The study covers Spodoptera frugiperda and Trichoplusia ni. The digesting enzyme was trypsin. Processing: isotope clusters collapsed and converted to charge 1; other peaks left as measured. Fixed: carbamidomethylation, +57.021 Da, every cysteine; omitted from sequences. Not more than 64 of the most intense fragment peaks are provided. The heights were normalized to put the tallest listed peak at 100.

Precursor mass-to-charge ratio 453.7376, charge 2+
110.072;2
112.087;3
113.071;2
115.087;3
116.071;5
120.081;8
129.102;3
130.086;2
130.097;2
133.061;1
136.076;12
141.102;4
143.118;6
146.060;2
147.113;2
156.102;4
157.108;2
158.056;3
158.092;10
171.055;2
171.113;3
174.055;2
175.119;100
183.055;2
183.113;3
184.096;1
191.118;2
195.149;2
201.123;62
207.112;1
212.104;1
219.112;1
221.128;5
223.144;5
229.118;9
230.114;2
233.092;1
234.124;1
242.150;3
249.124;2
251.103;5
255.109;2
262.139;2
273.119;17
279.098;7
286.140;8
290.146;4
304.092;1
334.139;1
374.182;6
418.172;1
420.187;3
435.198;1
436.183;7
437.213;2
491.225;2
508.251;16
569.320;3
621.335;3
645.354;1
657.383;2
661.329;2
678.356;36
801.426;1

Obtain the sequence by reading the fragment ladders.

With m/z 453.7376 and charge 2+, the precursor has a neutral mass of 905.461 Da.

The y ladder begins at 19.018 (water plus a proton) and is read from the C-terminus:
y1 175.119: +156.101 = R
y2 290.146: +115.027 = D
y3 437.213: +147.067 = F
y4 508.251: +71.038 = A
y5 621.335: +113.084 = L/I
y6 678.356: +57.021 = G
From the final y ion to the full peptide (MH+): 228.11 = a gap that may be D + L/I, or E + V, or M + P (this step gives no order)

b ions read from the N-terminal end; the starting point is a proton (1.007):
b2 229.118: +228.111 = a gap that may be D + L/I, or E + V, or M + P (this step gives no order)
b3 286.140: +57.022 = G

From these steps alone: {228.111}GLAFDR. Mass does not tell L from I, so L stands for either.

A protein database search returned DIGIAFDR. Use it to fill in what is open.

Gap 228.111 -> DI (228.111)
Whole peptide: calculated 905.461 Da, measured 905.461.

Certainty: firm
Labelled peaks: Imm-R-NH3 at 112.087, Imm-F at 120.081, int(IG-CO) at 143.118, y1-H2O+ at 157.108, y1-NH3+ at 158.092, int(IG) at 171.113, y1+ at 175.119, int(AF-CO) at 191.118, a2+ at 201.123, int(AF) at 219.112, b2+ at 229.118, int(GIA) at 242.150, y2-NH3+ at 273.119, b3+ at 286.140, y2+ at 290.146, int(AFD) at 334.139, y3-NH3+ at 420.187, y3+ at 437.213, y4-NH3+ at 491.225, y4+ at 508.251, y5+ at 621.335, y6-NH3+ at 661.329, y6+ at 678.356